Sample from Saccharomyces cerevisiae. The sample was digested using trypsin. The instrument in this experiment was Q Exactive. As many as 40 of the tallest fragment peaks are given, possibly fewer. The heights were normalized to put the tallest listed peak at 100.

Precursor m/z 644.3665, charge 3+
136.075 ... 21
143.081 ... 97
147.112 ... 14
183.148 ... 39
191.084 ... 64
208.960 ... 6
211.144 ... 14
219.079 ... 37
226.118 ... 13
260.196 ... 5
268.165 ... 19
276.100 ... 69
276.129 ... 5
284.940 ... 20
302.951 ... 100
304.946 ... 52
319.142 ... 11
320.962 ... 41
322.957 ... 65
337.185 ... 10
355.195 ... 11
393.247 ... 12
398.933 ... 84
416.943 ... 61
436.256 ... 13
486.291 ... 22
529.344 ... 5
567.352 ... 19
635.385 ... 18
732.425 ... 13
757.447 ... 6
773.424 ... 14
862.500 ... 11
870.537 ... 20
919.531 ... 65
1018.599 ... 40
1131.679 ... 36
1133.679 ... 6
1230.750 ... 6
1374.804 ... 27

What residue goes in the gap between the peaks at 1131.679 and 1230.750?
It works out to 99.071, which fits valine (V) (residue mass 99.068).

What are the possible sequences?
SMGAPIGSVLVGNLK(+114.04)FVK
ID confidence: very likely

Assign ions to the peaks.
y1 147.112; a2 191.084; b2 219.079; GAP internal 226.118; PIG internal 268.165; b3 276.100; PIGS internal 355.195; y3 393.247; y4 635.385; y7 919.531; y8 1018.599; y9 1131.679; y10 1230.750; y12 1374.804